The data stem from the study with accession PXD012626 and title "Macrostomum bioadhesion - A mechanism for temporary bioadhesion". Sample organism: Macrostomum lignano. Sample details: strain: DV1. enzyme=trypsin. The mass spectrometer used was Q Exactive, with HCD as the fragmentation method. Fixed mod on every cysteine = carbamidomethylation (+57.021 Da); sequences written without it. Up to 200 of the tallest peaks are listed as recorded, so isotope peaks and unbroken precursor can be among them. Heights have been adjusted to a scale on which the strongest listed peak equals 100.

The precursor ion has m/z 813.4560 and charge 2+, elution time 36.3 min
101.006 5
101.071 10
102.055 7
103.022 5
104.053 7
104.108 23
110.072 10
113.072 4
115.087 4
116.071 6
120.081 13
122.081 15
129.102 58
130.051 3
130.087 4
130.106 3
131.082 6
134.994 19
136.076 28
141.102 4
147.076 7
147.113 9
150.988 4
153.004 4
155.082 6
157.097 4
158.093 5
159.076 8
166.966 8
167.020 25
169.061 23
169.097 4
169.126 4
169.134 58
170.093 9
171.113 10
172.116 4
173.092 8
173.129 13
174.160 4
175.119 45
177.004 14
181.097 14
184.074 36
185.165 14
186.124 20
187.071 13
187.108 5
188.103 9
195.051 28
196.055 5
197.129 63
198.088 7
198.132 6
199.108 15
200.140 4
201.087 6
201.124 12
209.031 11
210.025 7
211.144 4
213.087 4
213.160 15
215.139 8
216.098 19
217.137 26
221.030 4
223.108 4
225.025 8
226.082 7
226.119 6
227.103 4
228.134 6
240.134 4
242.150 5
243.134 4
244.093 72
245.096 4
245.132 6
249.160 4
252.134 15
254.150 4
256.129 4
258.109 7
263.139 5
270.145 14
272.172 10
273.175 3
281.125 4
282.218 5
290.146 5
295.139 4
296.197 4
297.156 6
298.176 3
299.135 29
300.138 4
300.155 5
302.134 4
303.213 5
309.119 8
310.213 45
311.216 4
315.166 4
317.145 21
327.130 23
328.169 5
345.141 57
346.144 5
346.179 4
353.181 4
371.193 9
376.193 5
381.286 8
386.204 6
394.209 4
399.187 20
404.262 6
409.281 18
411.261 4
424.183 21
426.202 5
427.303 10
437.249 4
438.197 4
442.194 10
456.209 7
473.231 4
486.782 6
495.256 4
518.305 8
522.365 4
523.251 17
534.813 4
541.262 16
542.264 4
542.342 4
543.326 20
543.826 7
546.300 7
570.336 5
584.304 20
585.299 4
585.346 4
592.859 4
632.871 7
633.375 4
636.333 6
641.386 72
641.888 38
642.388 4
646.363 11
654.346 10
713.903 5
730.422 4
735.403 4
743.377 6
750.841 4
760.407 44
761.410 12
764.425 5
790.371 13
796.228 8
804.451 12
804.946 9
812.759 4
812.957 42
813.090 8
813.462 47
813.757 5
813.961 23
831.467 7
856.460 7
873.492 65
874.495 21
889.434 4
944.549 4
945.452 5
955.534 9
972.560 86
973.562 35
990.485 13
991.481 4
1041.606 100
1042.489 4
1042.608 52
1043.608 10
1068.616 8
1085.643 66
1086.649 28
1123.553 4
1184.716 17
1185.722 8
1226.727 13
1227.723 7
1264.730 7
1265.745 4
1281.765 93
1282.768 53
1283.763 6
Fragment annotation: 175.119 -> y1 | 303.213 -> y2 | 404.262 -> y3 | 518.305 -> y4 | 646.363 -> y5 | 760.407 -> y6 | 873.492 -> y7 | 437.249 -> y7^2 | 972.560 -> y8 | 486.782 -> y8^2 | 1085.643 -> y9 | 543.326 -> y9^2 | 1184.716 -> y10 | 592.859 -> y10^2 | 1281.765 -> y11 | 641.386 -> y11^2 | 130.051 -> b1 | 187.071 -> b2 | 244.093 -> b3 | 345.141 -> b4 | 442.194 -> b5 | 541.262 -> b6 | 654.346 -> b7 | 158.093 -> y1-NH3 | 743.377 -> y6-NH3 | 856.460 -> y7-NH3 | 955.534 -> y8-NH3 | 1068.616 -> y9-NH3 | 534.813 -> y9-NH3^2 | 1264.730 -> y11-NH3 | 632.871 -> y11-NH3^2 | 169.061 -> b2-H2O | 226.082 -> b3-H2O | 327.130 -> b4-H2O | 424.183 -> b5-H2O | 523.251 -> b6-H2O | 636.333 -> b7-H2O | 735.403 -> b8-H2O | 102.055 -> a1 | 159.076 -> a2 | 216.098 -> a3 | 317.145 -> a4 | 804.451 -> prec-H2O^2 | 169.134 -> int PV-CO | 171.113 -> int TP-CO | 181.097 -> int TP-H2O | 185.165 -> int VI-CO | 197.129 -> int PV | 199.108 -> int TP | 200.140 -> int LN-CO | 213.160 -> int VI | 228.134 -> int LN | 256.129 -> int GTP | 298.176 -> int TPV | 310.213 -> int PVI | 409.281 -> int PVIV | 411.261 -> int TPVI | 522.365 -> int PVIVL | 101.071 -> Imm-Q | 198.132 -> int PV+i | 245.096 -> b3+i | 311.216 -> int PVI+i | 346.144 -> b4+i | 542.264 -> b6+i | 543.826 -> y9^2+i | 633.375 -> y11-NH3^2+i | 641.888 -> y11^2+i | 642.388 -> y11^2+2i | 761.410 -> y6+i | 804.946 -> prec-H2O^2+i | 874.495 -> y7+i | 973.562 -> y8+i | 1086.649 -> y9+i | 1185.722 -> y10+i | 1282.768 -> y11+i | 1283.763 -> y11+2i
Hits:
1. [+42.0106]-SGGTPVIVLNQNTKR (high)
Mods: acetylation on the N-terminus
Chemical formula: C69H120N22O23
Monoisotopic mass: 1624.8897 Da
Bonds covered: 14 of 14
Neutral mass: 1624.897 Da
Residues whose order the peaks leave open: none